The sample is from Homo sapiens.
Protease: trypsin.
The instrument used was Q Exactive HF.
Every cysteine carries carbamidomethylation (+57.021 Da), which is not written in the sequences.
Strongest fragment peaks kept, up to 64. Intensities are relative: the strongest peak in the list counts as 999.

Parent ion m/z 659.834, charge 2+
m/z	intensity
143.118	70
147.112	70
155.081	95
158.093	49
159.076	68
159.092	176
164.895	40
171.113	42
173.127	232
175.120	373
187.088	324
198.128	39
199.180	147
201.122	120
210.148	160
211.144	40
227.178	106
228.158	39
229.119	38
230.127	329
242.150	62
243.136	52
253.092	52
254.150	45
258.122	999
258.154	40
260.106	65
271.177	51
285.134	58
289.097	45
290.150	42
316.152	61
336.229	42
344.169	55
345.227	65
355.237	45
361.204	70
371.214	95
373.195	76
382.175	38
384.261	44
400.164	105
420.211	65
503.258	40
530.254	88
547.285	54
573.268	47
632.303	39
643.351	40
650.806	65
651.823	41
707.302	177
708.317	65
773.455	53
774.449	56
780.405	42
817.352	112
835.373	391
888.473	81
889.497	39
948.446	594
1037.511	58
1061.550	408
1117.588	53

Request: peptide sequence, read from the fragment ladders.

The precursor sits at m/z 659.834 with charge 2+, so the neutral mass is 1317.653 Da.

Starting from water plus a proton (19.018), the y series reads from the C-terminus:
y1 175.120: +156.102 = R
y2 361.204: +186.084 = W
y3 547.285: +186.081 = W
y4 707.302: +160.017 = C(+57.02)
y5 835.373: +128.071 = Q
y6 948.446: +113.073 = L/I
y7 1061.550: +113.104 = L/I
MH+ exceeds the last y ion by 257.11, corresponding to maybe A + W, or E + Q; order not shown

b ions, from the N-terminus, starting at a proton (1.007):
b2 258.122: +257.115 = maybe A + W, or E + Q; order not shown
b3 371.214: +113.092 = L/I

These singly charged ions give only part of the sequence: [gap 257.115]LLQCWWR. L stands for leucine or isoleucine, which have the same mass.

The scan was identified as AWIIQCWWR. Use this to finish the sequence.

The gap of 257.115 is AW, calculated 257.116.
The peptide's calculated mass is 1317.644 Da.

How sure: very likely
Peak annotations: 175.120 (y1), 361.204 (y2), 547.285 (y3), 707.302 (y4), 835.373 (y5), 948.446 (y6), 1061.550 (y7), 258.122 (b2), 371.214 (b3), 158.093 (y1-NH3), 344.169 (y2-NH3), 530.254 (y3-NH3), 230.127 (a2), 199.180 (int. II-CO), 227.178 (int. II), 242.150 (int. IQ), 289.097 (int. QC), 355.237 (int. IIQ), 159.092 (immonium W)